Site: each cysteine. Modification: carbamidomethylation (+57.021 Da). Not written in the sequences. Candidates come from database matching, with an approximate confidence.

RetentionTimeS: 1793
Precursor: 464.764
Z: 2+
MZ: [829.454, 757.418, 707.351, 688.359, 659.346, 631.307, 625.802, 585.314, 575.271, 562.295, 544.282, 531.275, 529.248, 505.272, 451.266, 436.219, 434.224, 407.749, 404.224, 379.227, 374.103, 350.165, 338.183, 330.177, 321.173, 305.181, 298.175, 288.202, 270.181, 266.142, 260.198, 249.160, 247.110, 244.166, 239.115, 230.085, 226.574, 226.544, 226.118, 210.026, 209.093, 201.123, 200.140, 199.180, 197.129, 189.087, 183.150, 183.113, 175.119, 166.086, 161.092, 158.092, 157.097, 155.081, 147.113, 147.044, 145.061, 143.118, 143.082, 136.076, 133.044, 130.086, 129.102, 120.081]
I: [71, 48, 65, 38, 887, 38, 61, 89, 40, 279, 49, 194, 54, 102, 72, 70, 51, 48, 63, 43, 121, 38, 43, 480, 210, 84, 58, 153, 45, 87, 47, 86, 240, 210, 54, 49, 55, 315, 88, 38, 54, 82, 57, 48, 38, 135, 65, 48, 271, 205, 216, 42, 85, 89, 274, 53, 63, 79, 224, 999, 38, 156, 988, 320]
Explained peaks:
  175.119 y_1 +R
  404.224 y_4 +SAA
  505.272 y_5 +T
  562.295 y_6 +G
  659.346 y_7 +P
  330.177 y_7++
  829.454 y_9 +GI
  157.097 b_2 +VG
  270.181 b_3 +I
  158.092 y_1-NH3
  544.282 y_6-H2O
  321.173 y_7-H2O++
  129.102 a_2
Candidate sequences:
  VGIPGTSAAR (99%)
Modified residues: none
Theoretical neutral mass: 927.5138 Da
Bond coverage: 7 of 9
Protein match: Monosaccharide ABC transporter substrate-binding protein, CUT2 family (Ferpe_0154, H9U9W4)
Position in protein: 148-157
Species: Fervidobacterium pennivorans
Cleavage: one end was not made by the enzyme

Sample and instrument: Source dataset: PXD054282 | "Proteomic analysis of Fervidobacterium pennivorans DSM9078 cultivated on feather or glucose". Taxon: Fervidobacterium pennivorans DSM 9078. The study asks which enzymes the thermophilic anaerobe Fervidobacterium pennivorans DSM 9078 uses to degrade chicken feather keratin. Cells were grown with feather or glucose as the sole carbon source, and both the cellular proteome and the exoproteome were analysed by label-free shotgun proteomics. Sample conditions: strain: DSM 9078; genome: CP003260. Enzyme: trypsin. Instrument: Orbitrap Exploris 480.